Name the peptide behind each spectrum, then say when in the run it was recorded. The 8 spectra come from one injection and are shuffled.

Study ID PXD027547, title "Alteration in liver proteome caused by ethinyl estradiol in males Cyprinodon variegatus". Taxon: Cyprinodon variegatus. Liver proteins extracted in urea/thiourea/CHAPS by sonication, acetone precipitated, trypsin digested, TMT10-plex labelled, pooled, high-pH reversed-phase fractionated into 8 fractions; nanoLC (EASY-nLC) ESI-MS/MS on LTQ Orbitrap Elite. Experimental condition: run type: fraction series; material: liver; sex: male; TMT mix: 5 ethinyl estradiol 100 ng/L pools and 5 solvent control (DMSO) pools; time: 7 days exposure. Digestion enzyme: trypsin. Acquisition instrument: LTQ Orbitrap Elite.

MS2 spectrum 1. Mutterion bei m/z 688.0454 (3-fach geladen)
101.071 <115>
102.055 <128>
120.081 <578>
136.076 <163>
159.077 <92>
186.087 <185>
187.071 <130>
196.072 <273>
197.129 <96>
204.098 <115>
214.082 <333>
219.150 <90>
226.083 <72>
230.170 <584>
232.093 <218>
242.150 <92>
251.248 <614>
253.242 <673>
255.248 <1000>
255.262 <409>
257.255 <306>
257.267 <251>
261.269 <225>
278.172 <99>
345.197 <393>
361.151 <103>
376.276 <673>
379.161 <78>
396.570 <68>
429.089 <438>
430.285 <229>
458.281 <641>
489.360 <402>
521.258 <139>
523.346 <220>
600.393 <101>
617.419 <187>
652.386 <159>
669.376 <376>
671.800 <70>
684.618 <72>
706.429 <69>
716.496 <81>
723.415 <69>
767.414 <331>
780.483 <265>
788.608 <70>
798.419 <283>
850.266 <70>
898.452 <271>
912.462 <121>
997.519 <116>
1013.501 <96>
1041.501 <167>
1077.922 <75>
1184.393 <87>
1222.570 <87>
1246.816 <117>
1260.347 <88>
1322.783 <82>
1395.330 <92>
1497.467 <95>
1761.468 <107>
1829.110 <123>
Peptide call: [TMT6plex]-DIPNENELQYQIK[TMT6plex]
Match confidence: 99%
Close rivals: none in contention
Fragment assignments: 101.07 = immonium Q, 102.06 = immonium E, 136.08 = immonium Y, 230.17 = cleaved tag, 345.20 = b1, 376.28 = y1, 430.29 = a2, 458.28 = b2, 489.36 = y2, 600.39 = y3-NH3, 617.42 = y3, 669.38 = b4, 780.48 = y4, 798.42 = b5, 912.46 = b6, 1041.50 = b7
Elution time: 120.5 minutes

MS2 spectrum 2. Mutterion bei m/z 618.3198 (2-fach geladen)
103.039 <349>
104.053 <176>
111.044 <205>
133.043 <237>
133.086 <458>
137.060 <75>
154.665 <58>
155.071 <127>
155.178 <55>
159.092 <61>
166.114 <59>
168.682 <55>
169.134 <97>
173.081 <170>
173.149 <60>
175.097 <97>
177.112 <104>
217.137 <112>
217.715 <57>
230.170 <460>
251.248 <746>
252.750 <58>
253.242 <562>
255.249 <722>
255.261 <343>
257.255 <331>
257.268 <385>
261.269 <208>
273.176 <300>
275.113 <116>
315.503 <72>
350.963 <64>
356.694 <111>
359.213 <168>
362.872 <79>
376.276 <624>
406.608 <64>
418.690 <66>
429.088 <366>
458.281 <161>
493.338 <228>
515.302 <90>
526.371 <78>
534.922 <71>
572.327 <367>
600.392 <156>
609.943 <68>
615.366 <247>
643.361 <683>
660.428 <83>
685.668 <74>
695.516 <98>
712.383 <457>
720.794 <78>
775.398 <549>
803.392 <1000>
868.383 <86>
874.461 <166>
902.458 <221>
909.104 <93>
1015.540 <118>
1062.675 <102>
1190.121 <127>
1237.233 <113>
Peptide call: [TMT6plex]-EVGGAC[Carbamidomethyl]VLMA
Match confidence: 99%
Close rivals: none in contention
Fragment assignments: 104.05 = immonium M, 133.04 = immonium C(cam), 230.17 = cleaved tag, 359.21 = b1, 458.28 = b2, 515.30 = b3, 572.33 = b4, 615.37 = a5, 643.36 = b5, 775.40 = a6, 803.39 = b6, 874.46 = a7, 902.46 = b7, 1015.54 = b8
Elution time: 127.5 minutes

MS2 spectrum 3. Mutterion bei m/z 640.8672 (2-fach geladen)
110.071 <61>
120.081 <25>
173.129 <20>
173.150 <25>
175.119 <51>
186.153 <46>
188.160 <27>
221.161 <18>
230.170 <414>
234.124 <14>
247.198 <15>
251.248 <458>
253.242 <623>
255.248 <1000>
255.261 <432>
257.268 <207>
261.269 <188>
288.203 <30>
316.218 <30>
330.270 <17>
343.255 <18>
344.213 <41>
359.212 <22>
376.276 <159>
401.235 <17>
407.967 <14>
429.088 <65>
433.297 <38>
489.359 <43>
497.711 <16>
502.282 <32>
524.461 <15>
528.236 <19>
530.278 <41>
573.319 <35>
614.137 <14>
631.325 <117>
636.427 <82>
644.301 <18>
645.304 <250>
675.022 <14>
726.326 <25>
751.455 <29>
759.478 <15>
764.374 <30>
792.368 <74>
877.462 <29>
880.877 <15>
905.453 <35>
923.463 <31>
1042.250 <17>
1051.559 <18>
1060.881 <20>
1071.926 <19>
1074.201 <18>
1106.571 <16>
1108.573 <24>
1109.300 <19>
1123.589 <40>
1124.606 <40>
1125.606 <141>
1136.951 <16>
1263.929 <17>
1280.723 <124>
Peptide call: [TMT6plex]-NGEDFIK[TMT6plex]
Match confidence: 99%
Close rivals: none in contention
Fragment assignments: 120.08 = immonium F, 230.17 = cleaved tag, 316.22 = a1, 344.21 = b1, 376.28 = y1, 401.24 = b2, 489.36 = y2, 502.28 = a3, 530.28 = b3, 636.43 = y3, 645.30 = b4, 751.46 = y4, 764.37 = a5, 792.37 = b5, 877.46 = a6, 905.45 = b6, 1280.72 = parent
Elution time: 89.3 minutes

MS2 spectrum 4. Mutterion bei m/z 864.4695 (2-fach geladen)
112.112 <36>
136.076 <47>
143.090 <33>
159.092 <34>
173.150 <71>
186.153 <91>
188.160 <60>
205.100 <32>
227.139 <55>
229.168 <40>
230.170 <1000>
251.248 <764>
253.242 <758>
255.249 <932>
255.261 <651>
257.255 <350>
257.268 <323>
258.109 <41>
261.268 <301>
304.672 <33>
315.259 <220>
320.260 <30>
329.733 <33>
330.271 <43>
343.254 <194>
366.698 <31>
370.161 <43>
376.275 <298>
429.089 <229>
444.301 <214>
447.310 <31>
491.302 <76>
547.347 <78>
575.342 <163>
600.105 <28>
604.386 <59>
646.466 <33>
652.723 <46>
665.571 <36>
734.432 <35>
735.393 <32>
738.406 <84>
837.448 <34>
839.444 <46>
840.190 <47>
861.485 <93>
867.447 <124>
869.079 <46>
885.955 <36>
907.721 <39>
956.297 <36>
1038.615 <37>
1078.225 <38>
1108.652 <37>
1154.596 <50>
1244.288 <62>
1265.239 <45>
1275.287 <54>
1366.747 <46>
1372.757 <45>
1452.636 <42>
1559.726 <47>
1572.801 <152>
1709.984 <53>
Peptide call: [TMT6plex]-ITMYEQELDK[TMT6plex]
Match confidence: 99%
Close rivals: none in contention
Fragment assignments: 136.08 = immonium Y, 230.17 = cleaved tag, 315.26 = a1, 343.25 = b1, 376.28 = y1, 444.30 = b2, 491.30 = y2, 547.35 = a3, 575.34 = b3, 604.39 = y3, 738.41 = b4, 861.49 = y5, 867.45 = b5
Elution time: 122.7 minutes

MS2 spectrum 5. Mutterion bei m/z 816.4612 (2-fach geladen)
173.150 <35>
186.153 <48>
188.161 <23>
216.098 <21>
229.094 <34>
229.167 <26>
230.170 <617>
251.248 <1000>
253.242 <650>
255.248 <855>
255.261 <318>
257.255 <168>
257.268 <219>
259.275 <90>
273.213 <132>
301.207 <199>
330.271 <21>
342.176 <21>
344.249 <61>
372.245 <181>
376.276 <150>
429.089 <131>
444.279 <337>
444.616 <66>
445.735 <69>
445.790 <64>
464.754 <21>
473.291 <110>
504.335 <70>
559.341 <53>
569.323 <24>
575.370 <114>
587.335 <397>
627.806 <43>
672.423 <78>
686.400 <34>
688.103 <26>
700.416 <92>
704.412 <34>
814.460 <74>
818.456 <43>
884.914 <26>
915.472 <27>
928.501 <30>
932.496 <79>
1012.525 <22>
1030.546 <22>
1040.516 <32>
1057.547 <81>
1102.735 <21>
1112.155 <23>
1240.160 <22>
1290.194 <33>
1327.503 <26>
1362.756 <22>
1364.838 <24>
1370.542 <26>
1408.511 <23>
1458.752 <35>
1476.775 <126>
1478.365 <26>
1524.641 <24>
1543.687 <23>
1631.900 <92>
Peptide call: [TMT6plex]-AATNINNEAQK[TMT6plex]
Match confidence: 99%
Close rivals: none in contention
Fragment assignments: 230.17 = cleaved tag, 273.21 = a1, 301.21 = b1, 342.18 = internal-NIN, 344.25 = a2, 372.25 = b2, 376.28 = y1, 473.29 = b3, 504.34 = y2, 559.34 = a4, 569.32 = b4-H2O, 575.37 = y3, 587.34 = b4, 672.42 = a5, 686.40 = y4-H2O, 700.42 = b5, 704.41 = y4, 814.46 = b6, 818.46 = y5, 915.47 = y6-NH3, 928.50 = b7, 932.50 = y6, 1040.52 = b8-NH3, 1057.55 = b8, 1631.90 = parent
Elution time: 61.9 minutes

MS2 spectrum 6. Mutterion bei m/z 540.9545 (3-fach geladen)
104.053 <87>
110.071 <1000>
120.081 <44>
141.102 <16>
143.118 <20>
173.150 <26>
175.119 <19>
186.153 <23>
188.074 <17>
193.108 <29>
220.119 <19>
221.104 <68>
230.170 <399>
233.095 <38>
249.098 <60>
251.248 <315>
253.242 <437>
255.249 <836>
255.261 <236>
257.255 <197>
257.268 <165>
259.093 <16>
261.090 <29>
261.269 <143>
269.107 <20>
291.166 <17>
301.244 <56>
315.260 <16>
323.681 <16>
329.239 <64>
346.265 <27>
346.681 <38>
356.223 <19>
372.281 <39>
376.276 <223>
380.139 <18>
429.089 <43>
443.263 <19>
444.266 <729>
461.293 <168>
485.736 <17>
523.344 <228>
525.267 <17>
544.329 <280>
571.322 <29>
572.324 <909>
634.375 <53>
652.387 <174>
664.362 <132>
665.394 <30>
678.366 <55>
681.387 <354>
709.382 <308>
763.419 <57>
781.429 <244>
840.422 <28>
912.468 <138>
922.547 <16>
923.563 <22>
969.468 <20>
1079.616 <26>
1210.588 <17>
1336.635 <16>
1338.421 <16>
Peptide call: [TMT6plex]-VDQHMEEFK[TMT6plex]
Match confidence: 99%
Close rivals: none in contention
Fragment assignments: 104.05 = immonium M, 110.07 = immonium H, 120.08 = immonium F, 230.17 = cleaved tag, 233.10 = internal-ME-CO, 259.09 = internal-EE, 261.09 = internal-ME, 269.11 = internal-HM, 301.24 = a1, 329.24 = b1, 346.68 = b4-NH3 2+, 376.28 = y1, 444.27 = b2, 523.34 = y2, 525.27 = y6 2+, 544.33 = a3, 572.32 = b3, 634.38 = y3-H2O, 652.39 = y3, 681.39 = a4, 709.38 = b4, 763.42 = y4-H2O, 781.43 = y4, 840.42 = b5, 912.47 = y5, 969.47 = b6
Elution time: 84.8 minutes

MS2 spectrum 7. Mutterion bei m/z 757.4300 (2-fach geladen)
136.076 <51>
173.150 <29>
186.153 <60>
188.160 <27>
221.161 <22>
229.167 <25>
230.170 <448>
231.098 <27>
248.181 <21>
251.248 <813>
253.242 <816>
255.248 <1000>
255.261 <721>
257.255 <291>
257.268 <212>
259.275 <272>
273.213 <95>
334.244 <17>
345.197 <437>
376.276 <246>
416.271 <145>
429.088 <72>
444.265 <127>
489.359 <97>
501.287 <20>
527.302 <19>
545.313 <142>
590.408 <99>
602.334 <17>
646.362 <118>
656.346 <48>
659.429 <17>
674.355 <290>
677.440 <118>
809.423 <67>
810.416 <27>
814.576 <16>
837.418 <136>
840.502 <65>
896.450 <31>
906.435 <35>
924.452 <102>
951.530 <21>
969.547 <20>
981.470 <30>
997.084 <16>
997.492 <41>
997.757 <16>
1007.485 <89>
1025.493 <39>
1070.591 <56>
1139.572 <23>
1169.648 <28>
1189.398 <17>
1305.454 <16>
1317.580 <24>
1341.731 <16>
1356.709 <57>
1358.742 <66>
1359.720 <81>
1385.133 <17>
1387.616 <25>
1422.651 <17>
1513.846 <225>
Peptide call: [TMT6plex]-DVTEYSTIK[TMT6plex]
Match confidence: 99%
Close rivals: none in contention
Fragment assignments: 136.08 = immonium Y, 230.17 = cleaved tag, 345.20 = b1, 376.28 = y1, 416.27 = a2, 444.27 = b2, 489.36 = y2, 527.30 = b3-H2O, 545.31 = b3, 590.41 = y3, 646.36 = a4, 656.35 = b4-H2O, 659.43 = y4-H2O, 674.36 = b4, 677.44 = y4, 809.42 = a5, 837.42 = b5, 840.50 = y5, 896.45 = a6, 906.44 = b6-H2O, 924.45 = b6, 951.53 = y6-H2O, 969.55 = y6, 1007.49 = b7-H2O, 1025.49 = b7, 1070.59 = y7, 1513.85 = parent
Elution time: 96.2 minutes

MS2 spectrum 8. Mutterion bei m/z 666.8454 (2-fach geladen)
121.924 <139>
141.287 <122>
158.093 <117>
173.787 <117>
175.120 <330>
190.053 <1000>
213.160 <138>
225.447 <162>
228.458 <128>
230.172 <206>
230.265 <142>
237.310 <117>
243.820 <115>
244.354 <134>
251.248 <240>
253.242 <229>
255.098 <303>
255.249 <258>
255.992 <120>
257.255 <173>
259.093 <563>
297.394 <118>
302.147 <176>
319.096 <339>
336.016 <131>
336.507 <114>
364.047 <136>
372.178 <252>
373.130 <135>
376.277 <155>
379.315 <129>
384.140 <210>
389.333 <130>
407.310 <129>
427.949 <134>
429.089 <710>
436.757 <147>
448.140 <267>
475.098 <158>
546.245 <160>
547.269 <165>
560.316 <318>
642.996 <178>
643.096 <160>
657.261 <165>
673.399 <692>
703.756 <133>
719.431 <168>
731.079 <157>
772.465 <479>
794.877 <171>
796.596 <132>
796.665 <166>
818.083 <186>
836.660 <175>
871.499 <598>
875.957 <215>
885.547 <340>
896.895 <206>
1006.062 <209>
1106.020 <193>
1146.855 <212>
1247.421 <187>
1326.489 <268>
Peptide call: [Acetyl]-M[Oxidation]EEIVIAGISGR
Match confidence: 99%
Close rivals: none in contention
Fragment assignments: 158.09 = y1-NH3, 175.12 = y1, 190.05 = b1, 255.10 = b2-CH4SO, 302.15 = y3-NH3, 319.10 = b2, 372.18 = internal-EEI, 384.14 = b3-CH4SO, 448.14 = b3, 560.32 = y6, 673.40 = y7, 772.47 = y8, 885.55 = y9
Elution time: 141.2 minutes